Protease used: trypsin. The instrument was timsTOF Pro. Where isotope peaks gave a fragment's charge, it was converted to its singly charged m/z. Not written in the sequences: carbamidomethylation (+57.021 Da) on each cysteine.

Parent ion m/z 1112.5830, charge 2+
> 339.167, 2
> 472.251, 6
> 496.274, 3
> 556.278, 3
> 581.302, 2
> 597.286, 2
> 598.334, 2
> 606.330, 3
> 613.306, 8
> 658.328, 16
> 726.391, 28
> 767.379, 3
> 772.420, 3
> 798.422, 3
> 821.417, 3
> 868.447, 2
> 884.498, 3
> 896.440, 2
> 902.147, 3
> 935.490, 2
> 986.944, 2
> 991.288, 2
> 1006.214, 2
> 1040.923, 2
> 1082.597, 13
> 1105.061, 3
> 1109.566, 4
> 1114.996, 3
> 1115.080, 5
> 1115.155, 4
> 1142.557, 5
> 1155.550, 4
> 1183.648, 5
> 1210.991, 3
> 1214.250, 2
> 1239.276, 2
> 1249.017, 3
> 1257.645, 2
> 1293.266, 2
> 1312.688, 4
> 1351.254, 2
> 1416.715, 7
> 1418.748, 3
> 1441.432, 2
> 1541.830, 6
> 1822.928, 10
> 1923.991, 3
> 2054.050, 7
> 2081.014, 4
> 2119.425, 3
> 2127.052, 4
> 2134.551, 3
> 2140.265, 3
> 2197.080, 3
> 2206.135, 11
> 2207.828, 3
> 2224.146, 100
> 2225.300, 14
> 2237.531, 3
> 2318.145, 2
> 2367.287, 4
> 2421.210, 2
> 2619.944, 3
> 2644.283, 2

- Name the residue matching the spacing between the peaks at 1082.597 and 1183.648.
  Between the peaks lies a gap of 101.051, matching threonine (T), for which the residue mass is 101.048.

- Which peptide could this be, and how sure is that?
  1. GLWQQLWETPTLLWEAPR, probability 99%

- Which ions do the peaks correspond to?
  - y4, 472.251
- y5, 658.328
- y7, 884.498
- y9, 1082.597
- y10, 1183.648
- y11, 1312.688
- y16, 2054.050
- b5, 613.306
- b6, 726.391
- b9, 1142.557
- precursor, 2224.146